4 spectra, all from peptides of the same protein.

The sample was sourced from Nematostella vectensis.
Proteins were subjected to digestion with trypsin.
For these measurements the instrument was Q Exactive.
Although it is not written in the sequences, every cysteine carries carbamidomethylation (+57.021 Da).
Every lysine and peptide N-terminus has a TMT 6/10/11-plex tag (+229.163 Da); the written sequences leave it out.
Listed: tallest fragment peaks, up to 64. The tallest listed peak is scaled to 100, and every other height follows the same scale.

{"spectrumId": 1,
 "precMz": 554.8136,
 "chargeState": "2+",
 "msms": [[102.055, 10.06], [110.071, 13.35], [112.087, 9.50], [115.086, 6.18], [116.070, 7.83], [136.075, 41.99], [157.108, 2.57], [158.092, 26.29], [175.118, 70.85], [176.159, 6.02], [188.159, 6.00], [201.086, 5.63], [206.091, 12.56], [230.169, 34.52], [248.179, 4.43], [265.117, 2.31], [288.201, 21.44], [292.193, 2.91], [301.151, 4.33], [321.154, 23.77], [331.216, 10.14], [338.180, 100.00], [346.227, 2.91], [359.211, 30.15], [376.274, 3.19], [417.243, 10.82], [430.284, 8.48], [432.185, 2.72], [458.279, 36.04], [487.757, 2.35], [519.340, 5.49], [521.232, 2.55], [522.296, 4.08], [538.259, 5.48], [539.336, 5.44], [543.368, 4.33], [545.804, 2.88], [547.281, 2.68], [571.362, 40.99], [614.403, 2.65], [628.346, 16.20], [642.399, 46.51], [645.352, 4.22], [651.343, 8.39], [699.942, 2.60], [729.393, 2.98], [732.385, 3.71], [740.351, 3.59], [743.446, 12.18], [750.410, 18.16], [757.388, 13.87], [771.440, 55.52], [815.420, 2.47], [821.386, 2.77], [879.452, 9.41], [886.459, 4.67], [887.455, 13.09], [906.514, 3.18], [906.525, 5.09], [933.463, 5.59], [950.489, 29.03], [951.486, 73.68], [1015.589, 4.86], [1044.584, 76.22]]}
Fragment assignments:
  175.118 y1 +R
  338.180 y2 +Y
  538.259 y4 +AE
  651.343 y5 +I
  750.410 y6 +V
  359.211 b1 +E
  458.279 b2 +V
  571.362 b3 +I
  642.399 b4 +A
  771.440 b5 +E
  157.108 y1-18
  158.092 y1-17
  321.154 y2-17
  521.232 y4-17
  331.216 a1
  430.284 a2
  543.368 a3
  614.403 a4
  743.446 a5
  545.804 parent-18^2+
  201.086 AE internal
  102.055 immonium E
  112.087 immonium R-17
  136.075 immonium Y
  230.169 tag ion
Ranked matches:
1) EVIAEYR - confident

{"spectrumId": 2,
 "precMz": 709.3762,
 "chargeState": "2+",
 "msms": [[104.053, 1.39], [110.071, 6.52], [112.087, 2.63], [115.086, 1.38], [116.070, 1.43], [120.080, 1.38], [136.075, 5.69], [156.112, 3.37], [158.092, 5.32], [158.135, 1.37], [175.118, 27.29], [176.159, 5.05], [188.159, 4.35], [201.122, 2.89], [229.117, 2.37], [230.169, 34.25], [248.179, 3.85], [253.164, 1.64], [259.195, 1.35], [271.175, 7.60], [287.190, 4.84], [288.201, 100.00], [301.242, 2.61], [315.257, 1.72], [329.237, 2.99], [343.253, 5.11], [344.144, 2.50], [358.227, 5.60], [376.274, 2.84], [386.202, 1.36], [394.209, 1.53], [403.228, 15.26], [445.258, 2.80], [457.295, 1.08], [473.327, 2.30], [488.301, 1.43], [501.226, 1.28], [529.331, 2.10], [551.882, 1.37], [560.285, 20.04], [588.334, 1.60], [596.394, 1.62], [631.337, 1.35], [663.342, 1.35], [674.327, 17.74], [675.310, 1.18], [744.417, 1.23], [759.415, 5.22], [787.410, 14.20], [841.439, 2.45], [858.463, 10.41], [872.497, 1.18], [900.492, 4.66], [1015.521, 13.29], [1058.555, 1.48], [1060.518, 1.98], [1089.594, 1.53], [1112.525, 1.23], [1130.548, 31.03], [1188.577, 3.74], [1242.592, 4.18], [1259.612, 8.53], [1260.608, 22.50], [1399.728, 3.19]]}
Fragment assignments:
  175.118 y1 +R
  288.201 y2 +L
  403.228 y3 +D
  631.337 y5 +LD
  744.417 y6 +L
  858.463 y7 +N
  1060.518 y9 +SD
  287.190 b1 +G
  358.227 b2 +A
  445.258 b3 +S
  560.285 b4 +D
  674.327 b5 +N
  787.410 b6 +L
  900.492 b7 +L
  1015.521 b8 +D
  1130.548 b9 +D
  158.092 y1-17
  271.175 y2-17
  386.202 y3-17
  501.226 y4-17
  841.439 y7-17
  1112.525 b9-18
  259.195 a1
  759.415 a6
  872.497 a7
  201.122 LD-28 internal
  229.117 LD internal
  344.144 LDD internal
  112.087 immonium R-17
  230.169 tag ion
Ranked matches:
1) GASDNLLDDLR - confident

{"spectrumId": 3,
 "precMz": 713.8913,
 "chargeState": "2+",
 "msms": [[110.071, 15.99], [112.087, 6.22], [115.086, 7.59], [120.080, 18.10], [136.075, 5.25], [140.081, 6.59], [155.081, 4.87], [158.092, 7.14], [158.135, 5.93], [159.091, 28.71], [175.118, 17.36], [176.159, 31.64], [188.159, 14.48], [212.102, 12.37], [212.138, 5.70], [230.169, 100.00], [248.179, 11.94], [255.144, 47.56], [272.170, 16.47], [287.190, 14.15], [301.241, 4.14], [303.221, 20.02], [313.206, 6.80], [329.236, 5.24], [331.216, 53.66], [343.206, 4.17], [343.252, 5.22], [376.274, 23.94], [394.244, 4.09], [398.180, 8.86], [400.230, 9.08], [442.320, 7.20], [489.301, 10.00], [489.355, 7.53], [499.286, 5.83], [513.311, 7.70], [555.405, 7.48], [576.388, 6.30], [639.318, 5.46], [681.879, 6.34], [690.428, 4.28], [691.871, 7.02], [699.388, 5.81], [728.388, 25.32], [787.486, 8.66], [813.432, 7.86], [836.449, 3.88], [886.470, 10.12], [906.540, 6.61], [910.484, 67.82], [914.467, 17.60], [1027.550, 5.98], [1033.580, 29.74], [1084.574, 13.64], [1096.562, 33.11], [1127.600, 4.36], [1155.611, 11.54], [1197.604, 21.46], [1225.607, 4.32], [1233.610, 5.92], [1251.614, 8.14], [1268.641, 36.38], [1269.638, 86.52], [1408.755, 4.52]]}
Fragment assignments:
  175.118 y1 +R
  272.170 y2 +P
  343.206 y3 +A
  400.230 y4 +G
  513.311 y5 +L
  699.388 y6 +W
  813.432 y7 +N
  910.484 y8 +P
  1096.562 y9 +W
  331.216 b1 +T
  728.388 b4 +WPN
  914.467 b5 +W
  1027.550 b6 +L
  1084.574 b7 +G
  1155.611 b8 +A
  158.092 y1-17
  255.144 y2-17
  499.286 b2-18
  303.221 a1
  489.301 a2
  886.470 a5
  212.102 PN internal
  398.180 WPN internal
  639.318 PNWLGA internal
  112.087 immonium R-17
  159.091 immonium W
  230.169 tag ion
Ranked matches:
1) TWPNWLGAPR - confident

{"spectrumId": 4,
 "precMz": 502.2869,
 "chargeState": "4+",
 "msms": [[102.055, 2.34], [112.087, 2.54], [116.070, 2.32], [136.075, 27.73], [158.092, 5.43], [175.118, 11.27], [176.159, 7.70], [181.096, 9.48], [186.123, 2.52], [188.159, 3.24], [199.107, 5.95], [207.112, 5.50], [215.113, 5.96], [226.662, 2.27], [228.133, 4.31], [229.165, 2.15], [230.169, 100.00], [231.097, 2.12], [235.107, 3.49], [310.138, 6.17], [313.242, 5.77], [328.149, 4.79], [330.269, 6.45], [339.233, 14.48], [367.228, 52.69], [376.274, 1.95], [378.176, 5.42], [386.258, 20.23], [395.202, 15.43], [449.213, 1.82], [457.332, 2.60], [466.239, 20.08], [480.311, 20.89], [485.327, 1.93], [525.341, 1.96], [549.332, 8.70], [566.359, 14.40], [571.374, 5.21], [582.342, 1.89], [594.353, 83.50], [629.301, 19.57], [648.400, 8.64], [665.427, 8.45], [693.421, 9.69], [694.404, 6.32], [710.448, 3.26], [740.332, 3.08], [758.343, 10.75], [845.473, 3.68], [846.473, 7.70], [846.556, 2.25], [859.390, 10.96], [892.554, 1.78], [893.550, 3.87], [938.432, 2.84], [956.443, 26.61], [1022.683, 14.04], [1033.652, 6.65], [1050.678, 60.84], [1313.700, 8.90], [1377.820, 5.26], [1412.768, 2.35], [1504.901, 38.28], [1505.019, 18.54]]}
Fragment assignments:
  175.118 y1 +R
  395.202 y3 +YG
  466.239 y4 +A
  629.301 y5 +Y
  758.343 y6 +E
  859.390 y7 +T
  956.443 y8 +P
  1313.700 y9 +K
  1412.768 y10 +V
  367.228 b1 +H
  480.311 b2 +L
  594.353 b3 +N
  693.421 b4 +V
  1050.678 b5 +K
  1377.820 b8 +PTE
  158.092 y1-17
  215.113 y2-17
  378.176 y3-17
  449.213 y4-17
  740.332 y6-18
  938.432 y8-18
  1033.652 b5-17
  339.233 a1
  566.359 a3
  665.427 a4
  1022.683 a5
  181.096 PT-18 internal
  199.107 PT internal
  207.112 YA-28 internal
  228.133 LN internal
  231.097 TE internal
  235.107 YA internal
  310.138 PTE-18 internal
  328.149 PTE internal
  457.332 VK internal
  571.374 NVK internal
  102.055 immonium E
  112.087 immonium R-17
  136.075 immonium Y
  230.169 tag ion
Ranked matches:
1) HLNVKPTEYAYGR - confident

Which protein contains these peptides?
Uncharacterized protein (NEMVEDRAFT_v1g177548, A7RGF6).

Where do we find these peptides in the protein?
EVIAEYR (73-79), GASDNLLDDLR (220-230), TWPNWLGAPR (657-666), HLNVKPTEYAYGR (675-687).

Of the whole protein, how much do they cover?
41 of 1080 residues; coverage 4%.